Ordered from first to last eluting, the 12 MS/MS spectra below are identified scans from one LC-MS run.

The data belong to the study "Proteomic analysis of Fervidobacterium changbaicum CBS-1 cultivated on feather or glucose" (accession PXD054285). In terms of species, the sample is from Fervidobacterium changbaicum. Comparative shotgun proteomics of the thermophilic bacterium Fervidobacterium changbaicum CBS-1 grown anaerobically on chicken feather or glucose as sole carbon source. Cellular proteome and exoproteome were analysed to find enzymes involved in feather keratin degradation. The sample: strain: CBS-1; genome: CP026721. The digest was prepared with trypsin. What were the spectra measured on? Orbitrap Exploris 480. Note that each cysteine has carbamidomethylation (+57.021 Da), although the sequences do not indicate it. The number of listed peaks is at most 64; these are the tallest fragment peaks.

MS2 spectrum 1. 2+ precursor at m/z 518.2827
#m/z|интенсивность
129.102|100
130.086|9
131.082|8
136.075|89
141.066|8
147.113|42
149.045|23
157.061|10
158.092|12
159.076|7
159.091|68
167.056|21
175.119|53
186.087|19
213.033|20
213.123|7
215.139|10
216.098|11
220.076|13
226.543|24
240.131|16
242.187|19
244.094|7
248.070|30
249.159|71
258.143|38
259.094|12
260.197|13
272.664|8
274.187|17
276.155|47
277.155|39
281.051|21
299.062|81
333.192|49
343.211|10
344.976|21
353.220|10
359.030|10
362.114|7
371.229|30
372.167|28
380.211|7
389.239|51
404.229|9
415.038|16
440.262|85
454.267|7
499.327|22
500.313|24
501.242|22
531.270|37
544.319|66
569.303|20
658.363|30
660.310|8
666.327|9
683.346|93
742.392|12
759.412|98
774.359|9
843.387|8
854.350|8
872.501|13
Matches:
- YLTNPSGKR 0.99
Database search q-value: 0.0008; Protein match: Bifunctional protein FolD (folD, A0ABX5QSU6); Species: Fervidobacterium changbaicum; Neutral mass: 1034.551 Da
Annotation:
m/z 136.075: Y immonium
m/z 158.092: y1-NH3+
m/z 175.119: y1+
m/z 249.159: a2+
m/z 272.664: y5++
m/z 277.155: b2+
m/z 343.211: y3-NH3+
m/z 380.211: y7++
m/z 544.319: y5+
m/z 658.363: y6+
m/z 742.392: y7-NH3+
m/z 759.412: y7+
m/z 872.501: y8+

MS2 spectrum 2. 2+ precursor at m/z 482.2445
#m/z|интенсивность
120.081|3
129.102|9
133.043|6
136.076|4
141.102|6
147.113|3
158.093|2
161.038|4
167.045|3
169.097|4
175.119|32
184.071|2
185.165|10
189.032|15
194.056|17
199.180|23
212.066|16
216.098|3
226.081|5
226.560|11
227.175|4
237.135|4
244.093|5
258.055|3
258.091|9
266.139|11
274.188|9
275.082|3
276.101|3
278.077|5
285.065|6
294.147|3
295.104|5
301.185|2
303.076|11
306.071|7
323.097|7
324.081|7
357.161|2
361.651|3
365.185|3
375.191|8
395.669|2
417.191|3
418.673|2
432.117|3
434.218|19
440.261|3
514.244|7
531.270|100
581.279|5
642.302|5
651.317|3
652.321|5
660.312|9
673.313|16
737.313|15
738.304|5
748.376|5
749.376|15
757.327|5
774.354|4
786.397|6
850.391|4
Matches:
- ILGEDAAM(ox)K 0.90
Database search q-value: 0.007; Protein match: ABC transporter substrate-binding protein (CBS1_08840, A0AAE5XCU7); Species: Fervidobacterium changbaicum; Neutral mass: 962.474 Da
Annotation:
m/z 129.102: y1-H2O+
m/z 147.113: y1+
m/z 199.180: a2+
m/z 227.175: b2+
m/z 294.147: y2+
m/z 301.185: y3-CH4SO+
m/z 365.185: y3+
m/z 417.191: y8-NH3++
m/z 673.313: y7-CH4SO+
m/z 737.313: y7+
m/z 786.397: y8-CH4SO+
m/z 850.391: y8+

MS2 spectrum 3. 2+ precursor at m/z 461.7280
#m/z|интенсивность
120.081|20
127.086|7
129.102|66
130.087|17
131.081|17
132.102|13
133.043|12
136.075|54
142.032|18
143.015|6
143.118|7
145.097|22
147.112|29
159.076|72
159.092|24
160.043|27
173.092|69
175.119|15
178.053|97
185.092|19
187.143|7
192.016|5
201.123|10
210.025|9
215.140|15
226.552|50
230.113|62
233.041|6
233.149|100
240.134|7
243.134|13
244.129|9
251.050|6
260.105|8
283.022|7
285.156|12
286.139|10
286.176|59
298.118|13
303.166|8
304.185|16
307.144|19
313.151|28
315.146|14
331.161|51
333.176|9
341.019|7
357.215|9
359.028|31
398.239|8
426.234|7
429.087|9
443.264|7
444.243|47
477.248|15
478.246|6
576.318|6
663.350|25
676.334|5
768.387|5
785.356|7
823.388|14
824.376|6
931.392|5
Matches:
- VCSVGLCK 0.90
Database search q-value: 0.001; Protein match: NADH-quinone oxidoreductase subunit NuoF (CBS1_03025, A0ABX5QR58); Species: Fervidobacterium changbaicum; Neutral mass: 921.441 Da
Annotation:
m/z 129.102: y1-H2O+
m/z 130.087: y1-NH3+
m/z 133.043: C(cam) immonium
m/z 147.112: y1+
m/z 260.105: b2+
m/z 307.144: y2+
m/z 477.248: y4+
m/z 576.318: y5+
m/z 663.350: y6+
m/z 823.388: y7+

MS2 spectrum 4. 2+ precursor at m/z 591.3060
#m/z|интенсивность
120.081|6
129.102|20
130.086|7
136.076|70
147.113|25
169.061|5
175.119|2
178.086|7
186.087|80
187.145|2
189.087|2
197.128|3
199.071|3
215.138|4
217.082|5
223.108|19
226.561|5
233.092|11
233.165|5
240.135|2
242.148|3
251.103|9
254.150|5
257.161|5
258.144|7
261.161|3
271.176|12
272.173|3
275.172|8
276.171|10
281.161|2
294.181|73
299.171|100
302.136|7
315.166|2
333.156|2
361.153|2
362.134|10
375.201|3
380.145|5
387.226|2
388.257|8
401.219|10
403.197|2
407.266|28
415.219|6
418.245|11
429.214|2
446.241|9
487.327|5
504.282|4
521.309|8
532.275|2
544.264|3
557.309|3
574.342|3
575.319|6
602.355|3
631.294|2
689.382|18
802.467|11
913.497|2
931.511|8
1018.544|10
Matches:
- YSEISDVIQK 0.99
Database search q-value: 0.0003; Protein match: ABC transporter substrate-binding protein (CBS1_00235, A0ABX5QVM0); Species: Fervidobacterium changbaicum; Neutral mass: 1180.597 Da
Annotation:
m/z 129.102: y1-H2O+
m/z 130.086: y1-NH3+
m/z 136.076: Y immonium
m/z 147.113: y1+
m/z 223.108: a2+
m/z 233.092: b2-H2O+
m/z 251.103: b2+
m/z 257.161: y2-H2O+
m/z 258.144: y2-NH3+
m/z 275.172: y2+
m/z 302.136: int. SDV
m/z 362.134: b3-H2O+
m/z 380.145: b3+
m/z 388.257: y3+
m/z 415.219: int. ISDV
m/z 487.327: y4+
m/z 602.355: y5+
m/z 689.382: y6+
m/z 802.467: y7+
m/z 913.497: y8-H2O+
m/z 931.511: y8+
m/z 1018.544: y9+

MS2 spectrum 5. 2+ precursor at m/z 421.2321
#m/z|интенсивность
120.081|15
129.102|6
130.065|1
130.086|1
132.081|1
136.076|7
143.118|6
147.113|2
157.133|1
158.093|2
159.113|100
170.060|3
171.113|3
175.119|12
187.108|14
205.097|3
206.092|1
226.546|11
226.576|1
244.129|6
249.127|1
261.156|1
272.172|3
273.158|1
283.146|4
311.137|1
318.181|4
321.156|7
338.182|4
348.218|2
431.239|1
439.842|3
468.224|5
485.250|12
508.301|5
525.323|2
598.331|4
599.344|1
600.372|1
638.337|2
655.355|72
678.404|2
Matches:
- SVGIFYR 0.99
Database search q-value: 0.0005; Protein match: PDZ domain-containing protein (CBS1_03255, A0ABX5QR61); Species: Fervidobacterium changbaicum; Neutral mass: 840.450 Da
Annotation:
m/z 120.081: F immonium
m/z 136.076: Y immonium
m/z 143.118: int. GI-CO
m/z 158.093: y1-NH3+
m/z 159.113: a2+
m/z 171.113: int. GI
m/z 175.119: y1+
m/z 187.108: b2+
m/z 244.129: b3+
m/z 283.146: int. FY-CO
m/z 311.137: int. FY
m/z 318.181: int. GIF
m/z 321.156: y2-NH3+
m/z 338.182: y2+
m/z 468.224: y3-NH3+
m/z 485.250: y3+
m/z 598.331: y4+
m/z 655.355: y5+

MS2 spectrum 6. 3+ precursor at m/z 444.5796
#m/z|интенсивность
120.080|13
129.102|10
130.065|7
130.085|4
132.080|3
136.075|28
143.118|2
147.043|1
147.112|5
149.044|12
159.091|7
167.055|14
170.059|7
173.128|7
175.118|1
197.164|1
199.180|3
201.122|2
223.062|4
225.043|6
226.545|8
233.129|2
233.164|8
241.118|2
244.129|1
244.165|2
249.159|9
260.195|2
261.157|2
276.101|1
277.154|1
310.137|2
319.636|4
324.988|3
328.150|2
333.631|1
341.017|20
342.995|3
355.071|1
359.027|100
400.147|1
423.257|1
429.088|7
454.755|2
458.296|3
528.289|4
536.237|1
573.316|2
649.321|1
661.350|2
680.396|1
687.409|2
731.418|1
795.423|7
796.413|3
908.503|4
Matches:
- YIFIDKEYLK 0.99
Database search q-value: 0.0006; Protein match: GGDEF domain-containing protein (CBS1_02110, A0ABX5QQD4); Species: Fervidobacterium changbaicum; Neutral mass: 1330.717 Da
Annotation:
m/z 120.080: F immonium
m/z 129.102: y1-H2O+
m/z 130.085: y1-NH3+
m/z 136.075: Y immonium
m/z 147.112: y1+
m/z 249.159: a2+
m/z 260.195: y2+
m/z 277.154: b2+
m/z 423.257: y3+
m/z 454.755: y7++
m/z 528.289: y8++
m/z 680.396: y5+
m/z 795.423: y6+
m/z 908.503: y7+

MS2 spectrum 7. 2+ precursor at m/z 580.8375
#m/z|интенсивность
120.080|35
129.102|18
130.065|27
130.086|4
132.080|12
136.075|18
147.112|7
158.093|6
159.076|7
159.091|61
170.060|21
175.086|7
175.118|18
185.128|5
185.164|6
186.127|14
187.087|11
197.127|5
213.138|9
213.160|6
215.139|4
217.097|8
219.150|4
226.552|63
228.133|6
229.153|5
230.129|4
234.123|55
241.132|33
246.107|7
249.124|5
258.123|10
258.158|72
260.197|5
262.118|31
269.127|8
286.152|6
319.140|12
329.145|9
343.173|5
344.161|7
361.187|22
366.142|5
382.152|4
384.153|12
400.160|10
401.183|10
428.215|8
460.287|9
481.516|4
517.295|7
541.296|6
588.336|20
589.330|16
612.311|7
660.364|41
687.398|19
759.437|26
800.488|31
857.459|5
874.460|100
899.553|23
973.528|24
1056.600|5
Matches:
- NFVLVAQEIK 0.99
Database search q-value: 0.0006; Protein match: DNA mismatch repair protein MutS (CBS1_00015, A0ABX5QPC7); Species: Fervidobacterium changbaicum; Neutral mass: 1159.660 Da
Annotation:
m/z 120.080: F immonium
m/z 129.102: y1-H2O+
m/z 130.086: y1-NH3+
m/z 147.112: y1+
m/z 234.123: a2+
m/z 260.197: y2+
m/z 262.118: b2+
m/z 329.145: int. AQE
m/z 343.173: b3-H2O+
m/z 344.161: b3-NH3+
m/z 361.187: b3+
m/z 428.215: int. VAQE
m/z 517.295: y4+
m/z 588.336: y5+
m/z 687.398: y6+
m/z 800.488: y7+
m/z 899.553: y8+

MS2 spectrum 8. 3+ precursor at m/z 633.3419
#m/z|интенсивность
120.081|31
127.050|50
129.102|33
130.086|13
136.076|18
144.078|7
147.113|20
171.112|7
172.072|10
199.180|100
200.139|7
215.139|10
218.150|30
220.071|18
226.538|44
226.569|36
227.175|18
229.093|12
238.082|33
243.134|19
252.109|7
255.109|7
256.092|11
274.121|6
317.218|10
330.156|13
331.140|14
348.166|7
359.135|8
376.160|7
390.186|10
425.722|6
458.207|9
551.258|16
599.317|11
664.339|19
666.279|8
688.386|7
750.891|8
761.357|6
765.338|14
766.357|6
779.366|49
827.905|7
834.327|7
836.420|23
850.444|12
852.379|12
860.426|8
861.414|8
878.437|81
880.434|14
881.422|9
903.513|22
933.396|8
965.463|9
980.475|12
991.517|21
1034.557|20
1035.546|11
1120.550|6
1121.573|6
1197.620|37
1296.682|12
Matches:
- IIGNGFVYMSKEELVAK 0.99
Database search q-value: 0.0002; Protein match: 8-oxoguanine DNA glycosylase/AP lyase (ogg, A0ABX5QQJ2); Species: Fervidobacterium changbaicum; Neutral mass: 1897.004 Da
Annotation:
m/z 120.081: F immonium
m/z 129.102: y1-H2O+
m/z 130.086: y1-NH3+
m/z 136.076: Y immonium
m/z 147.113: y1+
m/z 199.180: a2+
m/z 200.139: y2-H2O+
m/z 218.150: y2+
m/z 227.175: b2+
m/z 229.093: int. GNG
m/z 317.218: y3+
m/z 376.160: int. GNGF
m/z 599.317: y10++
m/z 688.386: y6+
m/z 750.891: y13++
m/z 827.905: y15-NH3++
m/z 836.420: y15++
m/z 903.513: y8+
m/z 1034.557: y9+
m/z 1197.620: y10+
m/z 1296.682: y11+
Further peaks fit a co-eluting peptide: ICM(ox)HEFVIDNEEFAK/3 at m/z 633.29, with b2+ 274.121, b6+ 834.327, y7+ 852.379, b7+ 933.396, y8+ 965.463

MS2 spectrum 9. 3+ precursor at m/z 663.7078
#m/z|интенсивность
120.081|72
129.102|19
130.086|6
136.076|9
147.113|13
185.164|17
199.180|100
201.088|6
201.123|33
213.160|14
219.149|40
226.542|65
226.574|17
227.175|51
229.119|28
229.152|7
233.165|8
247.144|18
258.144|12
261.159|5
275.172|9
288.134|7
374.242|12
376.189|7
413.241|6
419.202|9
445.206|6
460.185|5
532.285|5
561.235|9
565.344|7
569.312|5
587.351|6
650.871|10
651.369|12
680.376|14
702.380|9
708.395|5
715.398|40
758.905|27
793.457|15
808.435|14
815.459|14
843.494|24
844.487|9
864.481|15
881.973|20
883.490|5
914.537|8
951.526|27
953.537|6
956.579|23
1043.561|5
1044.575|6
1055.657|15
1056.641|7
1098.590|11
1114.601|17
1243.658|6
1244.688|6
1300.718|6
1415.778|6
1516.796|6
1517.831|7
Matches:
- LIFVTDGGMVIKPTLEQK 0.99
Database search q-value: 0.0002; Protein match: Phosphate butyryltransferase (CBS1_07980, A0ABX5QTS6); Species: Fervidobacterium changbaicum; Neutral mass: 1988.102 Da
Annotation:
m/z 120.081: F immonium
m/z 129.102: y1-H2O+
m/z 130.086: y1-NH3+
m/z 147.113: y1+
m/z 199.180: a2+
m/z 201.123: int. VT
m/z 219.149: int. FV-CO
m/z 227.175: b2+
m/z 233.165: int. IF-CO
m/z 247.144: int. FV
m/z 258.144: y2-NH3+
m/z 261.159: int. IF
m/z 275.172: y2+
m/z 374.242: b3+
m/z 413.241: y7-H2O++
m/z 650.871: y12++
m/z 651.369: y12++ M+1
m/z 715.398: y6+
m/z 758.905: y14++
m/z 793.457: b15++
m/z 808.435: y15++
m/z 843.494: y7+
m/z 881.973: y16++
m/z 956.579: y8+
m/z 1055.657: y9+
m/z 1300.718: y12+
m/z 1516.796: y14+
Further peaks fit a co-eluting peptide: LVAEVIDELGIR/2 at m/z 663.89, with b2+ 213.160, y5+ 587.351, y6+ 702.380, y7+ 815.459, y8+ 914.537

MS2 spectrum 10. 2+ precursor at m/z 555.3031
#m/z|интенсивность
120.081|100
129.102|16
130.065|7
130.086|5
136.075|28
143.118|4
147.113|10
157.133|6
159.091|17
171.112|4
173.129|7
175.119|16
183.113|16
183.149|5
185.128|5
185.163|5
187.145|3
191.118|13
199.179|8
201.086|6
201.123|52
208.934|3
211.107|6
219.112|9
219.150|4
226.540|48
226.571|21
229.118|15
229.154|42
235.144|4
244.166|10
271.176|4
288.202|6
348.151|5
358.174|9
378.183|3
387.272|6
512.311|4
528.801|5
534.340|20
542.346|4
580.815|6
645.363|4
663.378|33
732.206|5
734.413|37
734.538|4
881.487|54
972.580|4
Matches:
- EVFAEFVIR 0.99
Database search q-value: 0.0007; Protein match: Uncharacterized protein (CBS1_04195, A0ABX5QRE6); Species: Fervidobacterium changbaicum; Neutral mass: 1108.592 Da
Annotation:
m/z 120.081: F immonium
m/z 175.119: y1+
m/z 191.118: int. FA-CO
m/z 201.086: int. AE
m/z 201.123: a2+
m/z 211.107: b2-H2O+
m/z 219.112: int. FA
m/z 229.118: b2+
m/z 271.176: y2-NH3+
m/z 288.202: y2+
m/z 358.174: b3-H2O+
m/z 387.272: y3+
m/z 534.340: y4+
m/z 663.378: y5+
m/z 734.413: y6+
m/z 881.487: y7+

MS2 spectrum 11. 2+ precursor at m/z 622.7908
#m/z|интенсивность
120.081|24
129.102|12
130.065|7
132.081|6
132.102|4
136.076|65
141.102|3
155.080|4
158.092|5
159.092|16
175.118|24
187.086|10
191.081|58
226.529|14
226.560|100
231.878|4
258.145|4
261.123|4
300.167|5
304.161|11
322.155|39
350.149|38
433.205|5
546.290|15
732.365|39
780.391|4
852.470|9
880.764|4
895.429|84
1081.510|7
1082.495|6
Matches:
- YWYWIEER 0.99
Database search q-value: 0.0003; Protein match: Histidine--tRNA ligase (hisS, A0ABX5QSQ8); Species: Fervidobacterium changbaicum; Neutral mass: 1243.567 Da
Annotation:
m/z 136.076: Y immonium
m/z 158.092: y1-NH3+
m/z 159.092: W immonium
m/z 175.118: y1+
m/z 304.161: y2+
m/z 322.155: a2+
m/z 350.149: b2+
m/z 433.205: y3+
m/z 546.290: y4+
m/z 732.365: y5+
m/z 895.429: y6+
m/z 1081.510: y7+

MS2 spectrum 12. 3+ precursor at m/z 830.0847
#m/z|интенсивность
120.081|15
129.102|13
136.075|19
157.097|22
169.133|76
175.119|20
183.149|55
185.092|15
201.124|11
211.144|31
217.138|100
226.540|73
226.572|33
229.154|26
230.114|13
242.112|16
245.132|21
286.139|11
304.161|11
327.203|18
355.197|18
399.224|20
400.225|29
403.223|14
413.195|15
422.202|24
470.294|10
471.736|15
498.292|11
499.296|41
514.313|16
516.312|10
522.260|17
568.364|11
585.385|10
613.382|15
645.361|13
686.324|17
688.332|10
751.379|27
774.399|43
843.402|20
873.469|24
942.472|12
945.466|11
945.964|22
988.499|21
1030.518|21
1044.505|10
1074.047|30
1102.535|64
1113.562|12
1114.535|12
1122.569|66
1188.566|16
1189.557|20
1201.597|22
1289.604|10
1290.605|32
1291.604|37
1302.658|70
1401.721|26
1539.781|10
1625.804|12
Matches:
- IMPSGITYSHVTVNDVEEIVER 0.99
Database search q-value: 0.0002; Protein match: 4Fe-4S dicluster domain-containing protein (CBS1_01715, A0ABX5QUE9); Species: Fervidobacterium changbaicum; Neutral mass: 2487.232 Da
Annotation:
m/z 136.075: Y immonium
m/z 157.097: int. PS-CO
m/z 175.119: y1+
m/z 185.092: int. PS
m/z 201.124: int. VT
m/z 217.138: a2+
m/z 242.112: int. PSG
m/z 245.132: b2+
m/z 304.161: y2+
m/z 355.197: int. PSGI
m/z 403.223: y3+
m/z 499.296: y4-NH3+
m/z 516.312: y4+
m/z 645.361: y5+
m/z 774.399: y6+
m/z 873.469: y7+
m/z 945.466: y16++
m/z 945.964: y16++ M+1
m/z 988.499: y8+
m/z 1030.518: y18++
m/z 1074.047: y19++
m/z 1102.535: y9+
m/z 1113.562: y20-H2O++
m/z 1122.569: y20++
m/z 1201.597: y10+
m/z 1302.658: y11+
m/z 1401.721: y12+
m/z 1625.804: y14+